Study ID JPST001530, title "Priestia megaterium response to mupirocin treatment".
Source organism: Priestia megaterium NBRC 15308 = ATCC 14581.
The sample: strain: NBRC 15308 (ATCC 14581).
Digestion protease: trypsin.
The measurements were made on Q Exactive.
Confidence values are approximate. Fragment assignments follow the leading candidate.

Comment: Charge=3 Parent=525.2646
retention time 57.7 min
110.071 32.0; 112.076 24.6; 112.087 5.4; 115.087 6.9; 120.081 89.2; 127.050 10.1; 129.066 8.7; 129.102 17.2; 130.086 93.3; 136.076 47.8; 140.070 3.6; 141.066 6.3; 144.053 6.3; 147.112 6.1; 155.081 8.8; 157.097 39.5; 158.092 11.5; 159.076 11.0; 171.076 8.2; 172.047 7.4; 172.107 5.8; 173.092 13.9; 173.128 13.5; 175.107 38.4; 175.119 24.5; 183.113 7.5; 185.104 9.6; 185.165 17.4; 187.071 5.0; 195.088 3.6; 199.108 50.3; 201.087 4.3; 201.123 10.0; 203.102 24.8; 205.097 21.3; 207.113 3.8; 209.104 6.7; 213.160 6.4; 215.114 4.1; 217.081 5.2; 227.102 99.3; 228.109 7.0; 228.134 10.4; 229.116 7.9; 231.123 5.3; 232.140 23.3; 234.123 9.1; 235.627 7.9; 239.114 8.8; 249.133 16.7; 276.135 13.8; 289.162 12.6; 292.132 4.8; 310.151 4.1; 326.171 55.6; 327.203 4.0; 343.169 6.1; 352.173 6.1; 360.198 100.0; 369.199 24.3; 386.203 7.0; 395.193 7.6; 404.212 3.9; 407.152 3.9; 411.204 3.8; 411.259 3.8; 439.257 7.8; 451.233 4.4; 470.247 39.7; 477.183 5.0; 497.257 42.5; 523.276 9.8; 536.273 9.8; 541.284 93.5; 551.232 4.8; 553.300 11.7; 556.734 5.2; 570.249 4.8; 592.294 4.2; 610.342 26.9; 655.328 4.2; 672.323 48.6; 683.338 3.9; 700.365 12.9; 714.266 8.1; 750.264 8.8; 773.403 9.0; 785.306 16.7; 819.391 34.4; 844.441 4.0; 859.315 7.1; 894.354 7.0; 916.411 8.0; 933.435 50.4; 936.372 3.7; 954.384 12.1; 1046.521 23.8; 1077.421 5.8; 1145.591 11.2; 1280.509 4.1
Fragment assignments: y1+ at 175.119, y2+ at 232.140, y3+ at 369.199, y3++ at 185.104, y4+ at 470.247, y4++ at 235.627, y5+ at 541.284, y6+ at 672.323, y7+ at 819.391, y8+ at 933.435, y9+ at 1046.521, y10+ at 1145.591, b2+ at 203.102, y1-NH3+ at 158.092, y2-NH3+ at 215.114, y3-NH3+ at 352.173, y5-H2O+ at 523.276, y8-NH3+ at 916.411, a2+ at 175.107, int ATH at 310.151, int PEV at 326.171, int VIN at 327.203, int PEVI at 439.257, int PEVIN at 553.300, int PEVINF at 700.365, imm. H at 110.071, imm. R-NH3 at 112.087, imm. F at 120.081
Putative peptide: TTPEVINFMATHGR
Reliability: firm
Calculated mass: 1572.7719 Da
Precursor mass error: +0.1 ppm
Bond coverage: 11 of 13
From protein: Riboflavin biosynthesis protein RibBA (ribA, A0A0B6AJV5)
Neutral mass: 1572.772 Da
Order taken from the database: P3-E4